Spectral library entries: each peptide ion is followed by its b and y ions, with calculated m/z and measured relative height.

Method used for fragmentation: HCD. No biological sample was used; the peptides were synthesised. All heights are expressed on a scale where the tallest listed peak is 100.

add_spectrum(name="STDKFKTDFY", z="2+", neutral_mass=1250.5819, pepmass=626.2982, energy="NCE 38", ms2=[(182.081,100,"y1"),(189.087,61,"b2"),(304.114,10,"b3"),(329.150,75,"y2"),(354.190,1,"b6^2+"),(404.714,6,"b7^2+"),(432.209,20,"b4"),(462.227,22,"b8^2+"),(474.745,9,"y7^2+"),(532.258,5,"y8^2+"),(535.761,6,"b9^2+"),(545.224,3,"y4"),(579.277,59,"b5"),(582.782,6,"y9^2+"),(673.319,36,"y5"),(707.372,10,"b6"),(808.420,10,"b7"),(820.388,33,"y6"),(923.447,20,"b8"),(948.483,15,"y7"),(1063.510,12,"y8"),(1070.515,4,"b9"),(1164.557,1,"y9")])

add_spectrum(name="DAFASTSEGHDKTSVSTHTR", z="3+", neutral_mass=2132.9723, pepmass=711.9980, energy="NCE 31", ms2=[(175.119,3,"y1"),(187.071,20,"b2"),(276.167,2,"y2"),(334.140,37,"b3"),(405.177,11,"b4"),(413.226,3,"y3"),(444.730,2,"y8^2+"),(492.209,3,"b5"),(514.273,3,"y4"),(601.305,19,"y5"),(634.821,5,"y11^2+"),(663.331,13,"y12^2+"),(700.374,5,"y6"),(727.853,7,"y13^2+"),(771.369,24,"y14^2+"),(787.406,10,"y7"),(821.893,36,"y15^2+"),(865.409,100,"y16^2+"),(888.453,11,"y8"),(900.927,91,"y17^2+"),(974.461,29,"y18^2+"),(1016.548,6,"y9"),(1131.575,4,"y10"),(1325.656,1,"y12")])

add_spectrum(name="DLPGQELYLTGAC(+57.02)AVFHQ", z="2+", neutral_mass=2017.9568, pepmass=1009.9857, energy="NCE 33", ms2=[(147.076,44,"y1"),(229.118,37,"b2"),(284.135,97,"y2"),(383.193,8,"b4"),(431.204,83,"y3"),(530.272,29,"y4"),(601.309,24,"y5"),(640.294,24,"b6"),(753.378,10,"b7"),(761.340,29,"y6"),(832.377,19,"y7"),(889.398,73,"y8"),(895.930,47,"y16^2+"),(916.441,17,"b8"),(990.446,100,"y9"),(1103.530,83,"y10"),(1266.594,80,"y11"),(1379.678,22,"y12"),(1508.720,12,"y13")])

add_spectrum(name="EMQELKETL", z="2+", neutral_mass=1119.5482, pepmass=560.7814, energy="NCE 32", ms2=[(132.102,88,"y1"),(233.150,49,"y2"),(261.090,15,"b2"),(362.192,5,"y3"),(389.149,16,"b3"),(430.740,4,"y7^2+"),(490.287,100,"y4"),(518.192,13,"b4"),(603.371,60,"y5"),(732.414,44,"y6"),(860.472,33,"y7"),(888.413,15,"b7"),(989.461,7,"b8"),(991.513,4,"y8")])